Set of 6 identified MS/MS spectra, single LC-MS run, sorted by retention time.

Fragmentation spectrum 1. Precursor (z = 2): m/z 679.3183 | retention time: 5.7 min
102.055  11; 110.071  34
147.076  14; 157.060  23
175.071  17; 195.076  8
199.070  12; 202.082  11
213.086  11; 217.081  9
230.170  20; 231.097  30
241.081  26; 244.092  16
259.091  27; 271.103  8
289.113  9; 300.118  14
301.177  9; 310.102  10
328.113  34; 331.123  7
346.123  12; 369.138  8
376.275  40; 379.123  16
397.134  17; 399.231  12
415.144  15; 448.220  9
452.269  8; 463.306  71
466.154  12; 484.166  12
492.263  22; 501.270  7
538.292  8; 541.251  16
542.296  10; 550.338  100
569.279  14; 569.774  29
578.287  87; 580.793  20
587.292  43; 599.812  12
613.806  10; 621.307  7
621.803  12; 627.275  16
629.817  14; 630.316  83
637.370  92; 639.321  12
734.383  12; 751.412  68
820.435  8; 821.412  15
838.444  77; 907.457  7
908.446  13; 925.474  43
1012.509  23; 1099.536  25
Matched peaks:
550.338 y3
637.370 y4
838.444 y6
463.306 y2
751.412 y5
925.474 y7
376.275 y1
328.113 b3-H2O
231.097 a2
259.091 b2
241.081 b2-H2O
1099.536 y9
157.060 int SS-H2O
1012.509 y8
230.170 intact tag
175.071 int SS
415.144 b4-H2O
821.412 y6-NH3
147.076 int SS-CO
908.446 y7-NH3
199.070 int ES-H2O
346.123 b3
734.383 y5-NH3
202.082 int SN
102.055 a1
217.081 int ES
289.113 int SSN
271.103 int SSN-H2O
820.435 y6-H2O
907.457 y7-H2O
Match: EESSSSNSSSK[TMT6plex], probability 99%
PTMs: a TMT 6/10/11-plex tag on K11
Share of listed intensity explained: 58%
Bonds covered: 9 of 10
Precursor neutral mass: 1356.622 Da

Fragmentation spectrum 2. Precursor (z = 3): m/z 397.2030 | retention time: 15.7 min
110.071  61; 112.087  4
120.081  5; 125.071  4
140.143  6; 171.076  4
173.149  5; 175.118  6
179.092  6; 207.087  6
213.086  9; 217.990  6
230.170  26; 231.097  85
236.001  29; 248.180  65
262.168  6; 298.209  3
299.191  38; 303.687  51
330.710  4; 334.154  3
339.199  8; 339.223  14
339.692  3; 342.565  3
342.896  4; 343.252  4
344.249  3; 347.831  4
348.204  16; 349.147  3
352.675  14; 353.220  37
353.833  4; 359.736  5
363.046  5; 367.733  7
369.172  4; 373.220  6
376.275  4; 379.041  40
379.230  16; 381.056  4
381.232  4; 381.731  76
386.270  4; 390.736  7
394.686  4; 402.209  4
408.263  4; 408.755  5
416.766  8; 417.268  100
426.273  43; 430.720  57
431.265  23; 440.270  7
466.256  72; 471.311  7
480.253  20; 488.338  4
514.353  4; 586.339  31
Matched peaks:
231.097 y2
381.731 b5-H3PO4 2+
110.071 imm. H
430.720 b5 2+
303.687 b3-H3PO4 2+
353.220 b4-H3PO4 2+
230.170 intact tag
431.265 b6-H3PO4 2+
480.253 b6 2+
352.675 b3 2+
213.086 y2-H2O
262.168 b2 2+
386.270 b1
112.087 imm. R-NH3
402.209 b4 2+
369.172 y4-H2O
Match: [TMT6plex]-RHT[Phospho]VGVPD, probability 99%
PTMs: a TMT 6/10/11-plex tag on the N-terminus and phosphorylation on T3
Share of listed intensity explained: 43%
Bonds covered: 6 of 7
Precursor neutral mass: 1188.587 Da
Cleavage: one end was not made by the enzyme

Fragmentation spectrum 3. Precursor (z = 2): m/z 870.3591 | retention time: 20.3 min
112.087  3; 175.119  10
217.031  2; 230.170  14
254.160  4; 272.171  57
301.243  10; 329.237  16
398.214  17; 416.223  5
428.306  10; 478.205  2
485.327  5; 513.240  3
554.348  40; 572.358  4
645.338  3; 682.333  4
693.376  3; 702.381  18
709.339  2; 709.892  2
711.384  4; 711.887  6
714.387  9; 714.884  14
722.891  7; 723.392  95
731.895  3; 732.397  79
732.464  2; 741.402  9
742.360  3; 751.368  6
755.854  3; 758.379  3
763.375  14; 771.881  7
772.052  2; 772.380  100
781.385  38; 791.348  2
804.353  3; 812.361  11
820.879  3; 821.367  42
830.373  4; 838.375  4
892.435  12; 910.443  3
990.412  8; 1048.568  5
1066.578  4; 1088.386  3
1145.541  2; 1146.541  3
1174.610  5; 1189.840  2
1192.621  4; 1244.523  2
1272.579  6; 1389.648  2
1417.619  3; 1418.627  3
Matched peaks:
272.171 y2
821.367 prec-H3PO4 2+
554.348 b4-H3PO4
398.214 y4-H3PO4
329.237 b1
230.170 intact tag
175.119 y1
428.306 b2
301.243 a1
990.412 y9-H3PO4
485.327 b3
254.160 y2-H2O
513.240 y5-H3PO4
1088.386 y9
1146.541 b9-H3PO4
112.087 imm. R-NH3
1244.523 b9
Match: [TMT6plex]-VVGS[Phospho]PGS[Phospho]RDGS[Phospho]PR, probability 99%
PTMs: a TMT 6/10/11-plex tag on the N-terminus, phosphorylation on S4, phosphorylation on S7 and phosphorylation on S11
Share of listed intensity explained: 32%
Bonds covered: 7 of 12
Precursor neutral mass: 1738.704 Da

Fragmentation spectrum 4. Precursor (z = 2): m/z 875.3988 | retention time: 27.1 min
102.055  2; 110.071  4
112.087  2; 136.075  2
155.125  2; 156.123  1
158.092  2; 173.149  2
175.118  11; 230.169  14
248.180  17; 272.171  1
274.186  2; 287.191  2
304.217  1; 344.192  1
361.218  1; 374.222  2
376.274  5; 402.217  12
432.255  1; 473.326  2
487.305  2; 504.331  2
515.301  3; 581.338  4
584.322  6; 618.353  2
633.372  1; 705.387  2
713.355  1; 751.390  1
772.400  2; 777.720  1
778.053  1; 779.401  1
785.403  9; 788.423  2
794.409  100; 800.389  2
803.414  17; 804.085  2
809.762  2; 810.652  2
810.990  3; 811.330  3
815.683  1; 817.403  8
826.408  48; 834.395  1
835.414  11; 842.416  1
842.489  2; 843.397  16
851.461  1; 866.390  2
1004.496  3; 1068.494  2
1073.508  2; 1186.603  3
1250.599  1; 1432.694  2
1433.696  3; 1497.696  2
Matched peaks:
826.408 prec-H3PO4 2+
843.397 prec-CH4SO 2+
230.169 intact tag
402.217 b2
175.118 y1
584.322 b4-H3PO4
515.301 b3
1004.496 y10-CH4SO
788.423 y8-CH4SO
866.390 prec-H2O 2+
705.387 y7
618.353 y6
800.389 b6-H3PO4
102.055 imm. E
1068.494 y10
287.191 b1
112.087 imm. R-NH3
374.222 a2
487.305 a3
158.092 y1-NH3
274.186 y2
344.192 y3-NH3
432.255 y4
1250.599 y12-H3PO4
361.218 y3
Match: [TMT6plex]-GDLS[Phospho]SEM[Oxidation]SSVASVR, probability 98%
PTMs: a TMT 6/10/11-plex tag on the N-terminus, phosphorylation on S4 and oxidation on M7
Share of listed intensity explained: 38%
Bonds covered: 10 of 13
Precursor neutral mass: 1748.783 Da
Cleavage: one end was not made by the enzyme

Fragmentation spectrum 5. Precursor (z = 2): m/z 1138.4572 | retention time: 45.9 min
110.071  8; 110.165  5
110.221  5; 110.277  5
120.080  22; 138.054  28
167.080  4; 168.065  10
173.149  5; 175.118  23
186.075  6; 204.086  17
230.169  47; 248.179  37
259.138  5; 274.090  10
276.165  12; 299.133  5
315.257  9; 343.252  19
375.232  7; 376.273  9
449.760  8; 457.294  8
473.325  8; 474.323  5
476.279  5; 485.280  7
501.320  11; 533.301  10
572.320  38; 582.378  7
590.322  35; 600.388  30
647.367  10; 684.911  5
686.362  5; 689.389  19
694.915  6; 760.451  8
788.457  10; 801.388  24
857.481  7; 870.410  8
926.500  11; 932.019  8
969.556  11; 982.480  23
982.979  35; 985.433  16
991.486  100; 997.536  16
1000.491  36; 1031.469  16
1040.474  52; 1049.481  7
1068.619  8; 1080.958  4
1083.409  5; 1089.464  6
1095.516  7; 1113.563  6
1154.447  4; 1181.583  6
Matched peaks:
230.169 intact tag
572.320 b3
590.322 y6
801.388 b5
175.118 y1
343.252 b1
689.389 y7
985.433 b7-H3PO4
276.165 y2
533.301 y5
788.457 y8
315.257 a1
870.410 b6-H3PO4
457.294 b2
375.232 y3
1095.516 y11-H3PO4
857.481 y9-H3PO4
1089.464 prec-H3PO4 2+
1083.409 b7
476.279 y4
686.362 b4
259.138 y2-NH3
1154.447 b8
Match: [TMT6plex]-LNDNDS[Phospho]DAS[Phospho]S[Phospho]VVGGTVTR, probability 99%
PTMs: a TMT 6/10/11-plex tag on the N-terminus, phosphorylation on S6, phosphorylation on S9 and phosphorylation on S10
Share of listed intensity explained: 35%
Bonds covered: 15 of 17
Precursor neutral mass: 2274.900 Da

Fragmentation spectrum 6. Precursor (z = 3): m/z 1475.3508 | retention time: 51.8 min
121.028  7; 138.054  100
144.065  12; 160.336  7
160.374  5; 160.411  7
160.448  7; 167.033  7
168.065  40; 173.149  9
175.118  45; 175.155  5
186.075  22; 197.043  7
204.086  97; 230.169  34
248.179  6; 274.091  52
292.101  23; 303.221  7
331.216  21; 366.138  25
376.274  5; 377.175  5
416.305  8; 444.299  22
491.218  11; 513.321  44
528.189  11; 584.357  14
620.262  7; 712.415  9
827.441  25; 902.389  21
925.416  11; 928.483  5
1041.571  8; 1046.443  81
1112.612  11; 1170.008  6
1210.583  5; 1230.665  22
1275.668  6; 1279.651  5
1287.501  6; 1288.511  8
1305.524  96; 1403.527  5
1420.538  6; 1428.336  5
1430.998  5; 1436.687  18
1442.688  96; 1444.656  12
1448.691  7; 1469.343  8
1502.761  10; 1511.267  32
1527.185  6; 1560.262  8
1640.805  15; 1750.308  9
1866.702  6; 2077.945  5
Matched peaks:
1305.524 y13
1442.688 prec-H3PO4 3+
1046.443 y10
175.118 y1
513.321 b3-H3PO4
230.169 intact tag
1511.267 b25-H3PO4 2+
827.441 b6-H3PO4
1230.665 b19-H3PO4 2+
444.299 b2
902.389 y8
331.216 b1
1640.805 b28-H3PO4 2+
584.357 b4-H3PO4
1112.612 b9-H3PO4
925.416 b6
491.218 y4
712.415 b5-H3PO4
1750.308 y32 2+
1560.262 b25 2+
1041.571 b8-H3PO4
416.305 a2
1288.511 y13-H2O iso1
1469.343 prec-H2O 3+
303.221 a1
620.262 y5
1170.008 y21 2+
1287.501 y13-H2O
1275.668 b10-H3PO4
1420.538 y14
928.483 b7-H3PO4
377.175 y3
1210.583 b9
1279.651 b19 2+
1403.527 y14-NH3
Match: [TMT6plex]-TIS[Phospho]AQDTLAYATALLNEK[TMT6plex]DQSGSSN[Deamidated]GSDGSPANENSDR, probability 90%
PTMs: a TMT 6/10/11-plex tag on the N-terminus, phosphorylation on S3, a TMT 6/10/11-plex tag on K18 and deamidation on N25
Share of listed intensity explained: 58%
Bonds covered: 14 of 37
Precursor neutral mass: 4423.031 Da

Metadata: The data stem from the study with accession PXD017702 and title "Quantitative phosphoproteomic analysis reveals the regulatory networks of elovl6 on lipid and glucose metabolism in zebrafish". The sample analysed here came from Danio rerio. The sample: material: liver; extract: IMAC phosphopeptide enrichment; tmt mix: wild type and elovl6 knockout livers. The proteins underwent trypsin digestion. Instrument used: Q Exactive Plus. Fragmentation used: HCD.